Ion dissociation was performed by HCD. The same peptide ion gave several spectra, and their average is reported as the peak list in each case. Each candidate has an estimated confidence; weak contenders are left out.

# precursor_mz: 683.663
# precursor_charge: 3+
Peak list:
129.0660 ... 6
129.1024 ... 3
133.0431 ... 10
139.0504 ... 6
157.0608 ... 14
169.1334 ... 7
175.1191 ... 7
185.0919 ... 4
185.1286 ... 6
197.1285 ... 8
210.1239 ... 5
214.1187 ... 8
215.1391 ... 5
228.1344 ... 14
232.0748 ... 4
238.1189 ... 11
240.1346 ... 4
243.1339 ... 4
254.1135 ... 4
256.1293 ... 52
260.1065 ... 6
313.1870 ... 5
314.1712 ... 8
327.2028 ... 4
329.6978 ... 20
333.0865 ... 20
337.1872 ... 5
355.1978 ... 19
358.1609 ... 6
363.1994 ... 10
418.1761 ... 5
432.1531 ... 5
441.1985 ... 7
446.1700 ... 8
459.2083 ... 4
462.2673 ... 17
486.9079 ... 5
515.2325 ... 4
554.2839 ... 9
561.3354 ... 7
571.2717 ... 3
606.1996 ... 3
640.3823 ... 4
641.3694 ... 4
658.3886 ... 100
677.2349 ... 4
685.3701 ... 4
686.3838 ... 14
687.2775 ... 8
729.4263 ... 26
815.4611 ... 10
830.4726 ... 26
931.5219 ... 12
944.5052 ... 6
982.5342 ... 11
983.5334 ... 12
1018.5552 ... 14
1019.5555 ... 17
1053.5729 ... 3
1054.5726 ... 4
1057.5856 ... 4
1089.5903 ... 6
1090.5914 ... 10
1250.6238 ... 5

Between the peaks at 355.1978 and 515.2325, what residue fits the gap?
The gap comes to 160.0347. The residue that fits is cysteine (C) with carbamidomethylation, residue mass 160.0306.

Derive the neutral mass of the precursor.
Applying (m/z − 1.00728) × 3 yields 2047.967 Da.

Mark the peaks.
175.1191  y1
363.1994  y3
462.2673  y4
561.3354  y5
658.3886  y6
329.6978  y6++
729.4263  y7
830.4726  y8
931.5219  y9
1018.5552  y10
1089.5903  y11
157.0608  b2
256.1293  b3
355.1978  b4
515.2325  b5
687.2775  b7
640.3823  y6-H2O
139.0504  b2-H2O
238.1189  b3-H2O
337.1872  b4-H2O
129.0660  a2
228.1344  a3
327.2028  a4
169.1334  PV-CO internal
197.1285  PV internal
232.0748  C(+57.02)A internal
260.1065  VC(+57.02) internal
333.0865  C(+57.02)GD internal
432.1531  VC(+57.02)GD internal
446.1700  C(+57.02)GDL internal
133.0431  imm C(cam)
1019.5555  y10 iso1

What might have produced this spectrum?
(+42.01)-GGVVC(+57.02)GDLC(+57.02)ASTTAPVVSTR, very high, 99%

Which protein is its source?
Keratin, type II cuticular Hb6 (KRT86, O43790), residues 433 to 452.

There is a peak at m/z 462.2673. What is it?
At m/z 462.2673: y4, corresponding to the last 4 residues (VSTR), charge 1+.

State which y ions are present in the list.
y1, y3, y4, y5, y6, y7, y8, y9, y10 and y11.